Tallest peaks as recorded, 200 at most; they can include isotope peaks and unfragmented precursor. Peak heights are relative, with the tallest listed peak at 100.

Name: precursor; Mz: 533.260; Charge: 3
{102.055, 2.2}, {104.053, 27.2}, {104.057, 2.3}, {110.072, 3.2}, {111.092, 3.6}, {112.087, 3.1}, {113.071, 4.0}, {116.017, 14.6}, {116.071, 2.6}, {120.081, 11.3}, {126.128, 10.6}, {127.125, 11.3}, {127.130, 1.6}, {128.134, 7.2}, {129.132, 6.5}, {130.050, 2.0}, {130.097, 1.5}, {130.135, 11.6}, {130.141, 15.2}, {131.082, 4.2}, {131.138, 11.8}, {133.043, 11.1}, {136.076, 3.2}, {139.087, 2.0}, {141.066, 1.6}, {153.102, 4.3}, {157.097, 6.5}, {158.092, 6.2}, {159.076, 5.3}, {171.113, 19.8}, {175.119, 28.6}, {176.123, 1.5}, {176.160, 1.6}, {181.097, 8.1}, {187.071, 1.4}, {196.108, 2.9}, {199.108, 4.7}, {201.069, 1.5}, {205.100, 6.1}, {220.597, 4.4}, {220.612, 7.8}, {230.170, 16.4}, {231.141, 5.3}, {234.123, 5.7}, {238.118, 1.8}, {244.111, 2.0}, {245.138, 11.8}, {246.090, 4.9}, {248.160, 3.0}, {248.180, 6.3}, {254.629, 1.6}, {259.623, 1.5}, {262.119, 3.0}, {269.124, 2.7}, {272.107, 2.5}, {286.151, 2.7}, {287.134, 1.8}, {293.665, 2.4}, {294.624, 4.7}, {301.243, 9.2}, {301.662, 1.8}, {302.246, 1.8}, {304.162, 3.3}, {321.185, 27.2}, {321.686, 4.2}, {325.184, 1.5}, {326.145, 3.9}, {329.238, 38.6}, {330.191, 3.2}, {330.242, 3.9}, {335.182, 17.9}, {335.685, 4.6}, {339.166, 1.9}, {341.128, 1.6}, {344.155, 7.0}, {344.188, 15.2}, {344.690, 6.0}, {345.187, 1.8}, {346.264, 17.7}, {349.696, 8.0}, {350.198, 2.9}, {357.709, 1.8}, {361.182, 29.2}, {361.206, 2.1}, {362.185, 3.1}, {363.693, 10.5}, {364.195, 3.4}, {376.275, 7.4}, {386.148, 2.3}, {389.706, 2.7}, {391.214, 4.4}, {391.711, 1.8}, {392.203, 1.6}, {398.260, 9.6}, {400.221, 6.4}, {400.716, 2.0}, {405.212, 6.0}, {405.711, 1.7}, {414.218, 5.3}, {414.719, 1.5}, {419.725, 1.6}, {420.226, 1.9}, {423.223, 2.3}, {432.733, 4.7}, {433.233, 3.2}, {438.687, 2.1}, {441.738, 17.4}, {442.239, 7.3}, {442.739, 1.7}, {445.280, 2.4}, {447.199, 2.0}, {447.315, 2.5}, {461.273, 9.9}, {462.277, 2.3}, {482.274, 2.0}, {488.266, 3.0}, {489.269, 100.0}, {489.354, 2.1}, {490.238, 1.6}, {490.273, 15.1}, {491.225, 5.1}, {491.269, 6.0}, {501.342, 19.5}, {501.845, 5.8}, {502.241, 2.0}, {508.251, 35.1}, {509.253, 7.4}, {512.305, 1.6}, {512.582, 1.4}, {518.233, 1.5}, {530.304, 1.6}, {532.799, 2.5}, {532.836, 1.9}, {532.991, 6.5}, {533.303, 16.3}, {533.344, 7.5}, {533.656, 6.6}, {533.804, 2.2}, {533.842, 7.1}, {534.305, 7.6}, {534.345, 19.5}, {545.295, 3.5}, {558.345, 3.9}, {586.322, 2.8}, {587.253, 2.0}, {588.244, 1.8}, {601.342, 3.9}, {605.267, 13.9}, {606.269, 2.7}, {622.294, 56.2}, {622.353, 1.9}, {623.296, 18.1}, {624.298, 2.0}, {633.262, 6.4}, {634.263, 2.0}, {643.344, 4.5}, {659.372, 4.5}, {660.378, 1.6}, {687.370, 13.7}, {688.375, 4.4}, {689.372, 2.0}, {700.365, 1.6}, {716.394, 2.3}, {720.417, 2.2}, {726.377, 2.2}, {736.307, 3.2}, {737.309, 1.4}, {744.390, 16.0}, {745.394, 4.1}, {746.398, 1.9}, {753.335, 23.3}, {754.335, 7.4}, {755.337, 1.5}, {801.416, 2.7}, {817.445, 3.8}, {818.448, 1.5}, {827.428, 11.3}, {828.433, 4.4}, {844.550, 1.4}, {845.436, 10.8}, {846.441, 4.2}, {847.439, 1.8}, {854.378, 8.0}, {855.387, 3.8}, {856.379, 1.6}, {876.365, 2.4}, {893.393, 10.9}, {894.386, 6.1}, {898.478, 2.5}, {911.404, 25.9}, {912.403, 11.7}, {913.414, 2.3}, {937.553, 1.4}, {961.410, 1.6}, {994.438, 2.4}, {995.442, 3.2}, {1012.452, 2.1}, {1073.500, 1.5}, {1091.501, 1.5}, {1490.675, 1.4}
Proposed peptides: {"(tmt)-VC(cam)PTGTMNFGER": "high, 99%"}
Molecular formula: C64[13C]4H109N18[15N]O21S2
Calculated monoisotopic mass: 1596.7591 Da
Share of listed intensity explained: 60%
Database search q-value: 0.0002
Order taken from the database: none
Fragment annotation: y1 at 175.119; y2 at 304.162; y3 at 361.182; y3++ at 181.097; y4 at 508.251; y4++ at 254.629; y5 at 622.294; y6 at 753.335; y7 at 854.378; y8 at 911.404; y9 at 1012.452; b1 at 329.238; b2 at 489.269; b3 at 586.322; b4 at 687.370; b5 at 744.390; b6 at 845.436; y1-NH3 at 158.092; y2-H2O at 286.151; y2-NH3 at 287.134; y3-NH3 at 344.155; y4-H2O at 490.238; y4-NH3 at 491.225; y5-NH3 at 605.267; y6-NH3 at 736.307; y8-H2O at 893.393; y8-H2O++ at 447.199; y9-H2O at 994.438; y10-H2O at 1091.501; b5-H2O at 726.377; b6-H2O at 827.428; b8-NH3 at 1073.500; a1 at 301.243; a2 at 461.273; a4 at 659.372; a5 at 716.394; a6 at 817.445; internal TG-CO at 131.082; internal TG-H2O at 141.066; internal TG at 159.076; internal PT-CO at 171.113; internal GE at 187.071; internal PT at 199.108; internal NF-CO at 234.123; internal MN at 246.090; internal NF at 262.119; immonium E at 102.055; immonium M at 104.053; immonium R-NH3 at 112.087; immonium F at 120.081; immonium C(cam) at 133.043; tag ion at 230.170; reporter at 126.128; reporter at 127.125; reporter at 127.130; reporter at 128.134; reporter at 129.132; reporter at 130.135; reporter at 130.141; reporter at 131.138; y1 M+1 at 176.123; a1 M+1 at 302.246; b1 M+1 at 330.242; y3 M+1 at 362.185; a2 M+1 at 462.277; b2 M+1 at 490.273; y4 M+1 at 509.253; y5-NH3 M+1 at 606.269; y5 M+1 at 623.296; y5 M+2 at 624.298; a4 M+1 at 660.378; b4 M+1 at 688.375; b4 M+2 at 689.372; y6-NH3 M+1 at 737.309; b5 M+1 at 745.394; b5 M+2 at 746.398; y6 M+1 at 754.335; y6 M+2 at 755.337; a6 M+1 at 818.448; b6-H2O M+1 at 828.433; b6 M+1 at 846.441; b6 M+2 at 847.439; y7 M+1 at 855.387; y8 M+1 at 912.403; y8 M+2 at 913.414

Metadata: organism=Oceanidesulfovibrio marinus. Proteolysis was carried out with trypsin. Recorded with HCD fragmentation (instrument: Q Exactive Plus).